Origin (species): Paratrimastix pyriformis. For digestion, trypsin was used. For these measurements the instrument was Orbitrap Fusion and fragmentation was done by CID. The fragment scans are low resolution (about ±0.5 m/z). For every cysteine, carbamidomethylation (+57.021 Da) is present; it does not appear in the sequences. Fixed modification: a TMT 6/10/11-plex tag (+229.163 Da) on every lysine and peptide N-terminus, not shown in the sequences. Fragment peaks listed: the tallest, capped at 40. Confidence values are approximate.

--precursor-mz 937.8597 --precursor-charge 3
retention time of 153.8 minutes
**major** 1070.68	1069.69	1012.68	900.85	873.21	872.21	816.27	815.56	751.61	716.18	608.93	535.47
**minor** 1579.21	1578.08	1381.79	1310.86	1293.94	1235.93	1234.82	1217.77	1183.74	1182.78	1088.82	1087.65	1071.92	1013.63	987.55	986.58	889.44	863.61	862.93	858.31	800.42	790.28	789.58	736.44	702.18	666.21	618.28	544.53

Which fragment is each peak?
800.42: y7, 1012.68: y9 +PD, 1069.69: y10 +G, 535.47: y10^2+, 1182.78: y11 +L, 1310.86: y12 +Q, 1381.79: y13 +A, 1578.08: y15 +PV, 789.58: y15^2+, 736.44: b4, 986.58: b6 +HL, 1087.65: b7 +T, 544.53: b7^2+, 1234.82: b8 +F, 618.28: b8^2+, 716.18: b10^2+ +PV, 751.61: b11^2+ +A, 815.56: b12^2+ +Q, 872.21: b13^2+ +L, 900.85: b14^2+ +G, 862.93: y16^2+ or b13-H2O^2+, 1013.63: y9 isotope, 1070.68: y10 isotope, 1183.74: y11 isotope, 1235.93: b8 isotope, 1579.21: y15 isotope

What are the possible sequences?
YITEHLTFPVAQLGPDTLLNIAR
Probability correct: 0.99

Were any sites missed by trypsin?
No, none.